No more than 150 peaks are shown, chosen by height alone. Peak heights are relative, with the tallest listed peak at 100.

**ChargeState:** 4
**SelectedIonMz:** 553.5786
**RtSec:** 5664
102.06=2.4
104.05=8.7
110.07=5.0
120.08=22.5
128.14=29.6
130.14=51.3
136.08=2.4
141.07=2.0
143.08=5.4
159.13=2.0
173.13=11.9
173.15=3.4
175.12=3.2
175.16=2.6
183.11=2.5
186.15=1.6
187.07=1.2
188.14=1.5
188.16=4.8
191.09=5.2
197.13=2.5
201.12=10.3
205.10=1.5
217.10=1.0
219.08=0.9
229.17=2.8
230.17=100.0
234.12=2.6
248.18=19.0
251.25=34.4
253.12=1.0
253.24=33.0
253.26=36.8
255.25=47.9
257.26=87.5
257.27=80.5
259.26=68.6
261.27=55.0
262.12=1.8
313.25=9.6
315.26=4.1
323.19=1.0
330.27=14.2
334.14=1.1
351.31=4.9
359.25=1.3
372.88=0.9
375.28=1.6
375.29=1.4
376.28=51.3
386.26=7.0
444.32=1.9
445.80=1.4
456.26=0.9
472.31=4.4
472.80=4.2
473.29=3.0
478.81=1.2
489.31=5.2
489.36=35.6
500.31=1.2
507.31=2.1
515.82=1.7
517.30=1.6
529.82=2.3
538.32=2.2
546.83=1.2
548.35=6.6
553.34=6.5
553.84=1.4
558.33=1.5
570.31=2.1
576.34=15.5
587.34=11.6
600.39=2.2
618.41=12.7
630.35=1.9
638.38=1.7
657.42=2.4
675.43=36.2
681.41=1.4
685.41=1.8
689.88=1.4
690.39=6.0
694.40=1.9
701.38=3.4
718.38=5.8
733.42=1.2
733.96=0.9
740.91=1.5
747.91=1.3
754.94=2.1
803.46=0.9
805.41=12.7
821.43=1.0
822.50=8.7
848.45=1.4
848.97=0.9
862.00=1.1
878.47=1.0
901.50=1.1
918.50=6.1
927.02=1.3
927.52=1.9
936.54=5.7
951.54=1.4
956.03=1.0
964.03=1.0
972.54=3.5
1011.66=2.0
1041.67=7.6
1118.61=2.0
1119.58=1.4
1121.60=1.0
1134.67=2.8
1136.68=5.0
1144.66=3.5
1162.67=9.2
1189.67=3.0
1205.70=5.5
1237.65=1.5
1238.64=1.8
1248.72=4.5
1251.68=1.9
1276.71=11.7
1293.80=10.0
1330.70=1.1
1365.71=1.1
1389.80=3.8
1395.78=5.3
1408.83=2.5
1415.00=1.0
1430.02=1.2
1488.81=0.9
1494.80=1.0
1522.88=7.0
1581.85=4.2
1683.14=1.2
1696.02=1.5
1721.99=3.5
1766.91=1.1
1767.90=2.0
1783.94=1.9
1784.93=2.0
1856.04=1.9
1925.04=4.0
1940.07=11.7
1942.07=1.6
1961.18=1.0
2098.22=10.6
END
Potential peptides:
1. ISMK[TMT6plex]NDK[TMT6plex]NFGELK[TMT6plex] - 0.99
Modified residues: a TMT 6/10/11-plex tag on K4, a TMT 6/10/11-plex tag on K7 and a TMT 6/10/11-plex tag on K13; Monoisotopic mass: 2210.2702 Da; Mass error: +6.8 ppm; Explained intensity: 38%; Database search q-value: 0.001; Neutral mass: 2210.285 Da; Stretches of unproven order: M3-K4
Labelled peaks: 230.17 = tag ion | 130.14 = reporter | 376.28 = y1 | 675.43 = y4 | 489.36 = y2 | 128.14 = reporter | 120.08 = F immonium | 576.34 = internal-SMK[TMT6plex] | 618.41 = y3 | 173.13 = a2 | 587.34 = internal-K[TMT6plex]ND | 2098.22 = y12 | 201.12 = b2 | 1293.80 = y7 | 822.50 = y5 | 104.05 = M immonium | 1522.88 = y9 | 918.50 = b6 | 690.39 = internal-SMK[TMT6plex]N | 718.38 = internal-MK[TMT6plex]ND | 936.54 = y6 | 1389.80 = b8 | 701.38 = internal-NDK[TMT6plex]N | 1408.83 = y8 | 183.11 = b2-H2O | 657.42 = y4-H2O | 102.06 = E immonium | 600.39 = y3-H2O | 638.38 = b7 2+ | 558.33 = internal-SMK[TMT6plex]-H2O | 359.25 = y1-NH3 | 334.14 = internal-FGE | 803.46 = b5

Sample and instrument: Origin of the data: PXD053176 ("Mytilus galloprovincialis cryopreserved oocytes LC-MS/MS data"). The specimen is from Mytilus galloprovincialis. Sample details: material: oocytes; multiplexed conditions: seawater control, DMSO 1.5 M, ethylene glycol 1.5 M, each cryoprotectant with flash freezing or monitored slow freezing; fraction: 8. Cleavage enzyme: trypsin. Analysis was carried out on LTQ Orbitrap Elite.